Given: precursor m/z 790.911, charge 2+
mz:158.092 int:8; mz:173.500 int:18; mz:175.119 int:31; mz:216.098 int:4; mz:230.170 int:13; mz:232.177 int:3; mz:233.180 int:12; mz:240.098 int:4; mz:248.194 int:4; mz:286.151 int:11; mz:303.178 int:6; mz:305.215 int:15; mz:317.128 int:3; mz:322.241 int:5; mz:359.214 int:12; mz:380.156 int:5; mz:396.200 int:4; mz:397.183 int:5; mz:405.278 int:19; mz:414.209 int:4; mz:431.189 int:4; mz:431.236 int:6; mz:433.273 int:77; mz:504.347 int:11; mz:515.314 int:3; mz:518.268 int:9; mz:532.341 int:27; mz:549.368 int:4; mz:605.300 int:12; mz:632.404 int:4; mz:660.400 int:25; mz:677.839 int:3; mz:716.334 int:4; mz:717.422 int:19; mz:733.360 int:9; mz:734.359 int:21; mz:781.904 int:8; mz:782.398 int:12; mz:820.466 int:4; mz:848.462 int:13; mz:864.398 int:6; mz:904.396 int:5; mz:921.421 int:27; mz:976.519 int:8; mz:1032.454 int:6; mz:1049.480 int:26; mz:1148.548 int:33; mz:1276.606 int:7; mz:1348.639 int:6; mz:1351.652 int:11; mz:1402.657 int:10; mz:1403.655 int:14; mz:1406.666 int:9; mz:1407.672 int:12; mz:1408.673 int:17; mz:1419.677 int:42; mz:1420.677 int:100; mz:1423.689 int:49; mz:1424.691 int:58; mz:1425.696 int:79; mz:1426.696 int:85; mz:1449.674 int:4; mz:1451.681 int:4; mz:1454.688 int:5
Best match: (tmtpro)-QVQGMQSSQQR (confidence 99%)
Elemental formula: C57[13C]7H110N20[15N]2O22S
Calculated mass: 1579.8061 Da
Backbone bonds with an ion: 10 of 10
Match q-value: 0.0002
Measured neutral mass: 1579.807 Da
Order taken from the database: none
What each peak is:
mz:158.092 int:8 "y(1)-NH3"; mz:173.500 int:18 "unknown"; mz:175.119 int:31 "y(1)"; mz:216.098 int:4 "unknown"; mz:230.170 int:13 "unknown"; mz:232.177 int:3 "unknown"; mz:233.180 int:12 "unknown"; mz:240.098 int:4 "unknown"; mz:248.194 int:4 "unknown"; mz:286.151 int:11 "y(2)-NH3"; mz:303.178 int:6 "y(2)"; mz:305.215 int:15 "tag ion"; mz:317.128 int:3 "int(QGM)"; mz:322.241 int:5 "unknown"; mz:359.214 int:12 "unknown"; mz:380.156 int:5 "unknown"; mz:396.200 int:4 "unknown"; mz:397.183 int:5 "unknown"; mz:405.278 int:19 "a(1)"; mz:414.209 int:4 "y(3)-NH3"; mz:431.189 int:4 "int(QSSQ)"; mz:431.236 int:6 "y(3)"; mz:433.273 int:77 "b(1)"; mz:504.347 int:11 "a(2)"; mz:515.314 int:3 "b(2)-NH3"; mz:518.268 int:9 "y(4)"; mz:532.341 int:27 "b(2)"; mz:549.368 int:4 "unknown"; mz:605.300 int:12 "y(5)"; mz:632.404 int:4 "a(3)"; mz:660.400 int:25 "b(3)"; mz:677.839 int:3 "unknown"; mz:716.334 int:4 "y(6)-NH3"; mz:717.422 int:19 "b(4)"; mz:733.360 int:9 "y(6)"; mz:734.359 int:21 "unknown"; mz:781.904 int:8 "precursor-H2O(2+)"; mz:782.398 int:12 "precursor-NH3(2+)"; mz:820.466 int:4 "a(5)"; mz:848.462 int:13 "b(5)"; mz:864.398 int:6 "y(7)"; mz:904.396 int:5 "y(8)-NH3"; mz:921.421 int:27 "y(8)"; mz:976.519 int:8 "b(6)"; mz:1032.454 int:6 "y(9)-NH3"; mz:1049.480 int:26 "y(9)"; mz:1148.548 int:33 "y(10)"; mz:1276.606 int:7 "unknown"; mz:1348.639 int:6 "unknown"; mz:1351.652 int:11 "unknown"; mz:1402.657 int:10 "unknown"; mz:1403.655 int:14 "unknown"; mz:1406.666 int:9 "unknown"; mz:1407.672 int:12 "unknown"; mz:1408.673 int:17 "unknown"; mz:1419.677 int:42 "unknown"; mz:1420.677 int:100 "unknown"; mz:1423.689 int:49 "unknown"; mz:1424.691 int:58 "unknown"; mz:1425.696 int:79 "unknown"; mz:1426.696 int:85 "unknown"; mz:1449.674 int:4 "unknown"; mz:1451.681 int:4 "unknown"; mz:1454.688 int:5 "unknown"

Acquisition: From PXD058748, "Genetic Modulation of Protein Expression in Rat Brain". Sample species: Rattus norvegicus. The sample: material: whole brain. Protein cleavage by trypsin. These are HCD spectra acquired on Orbitrap Fusion.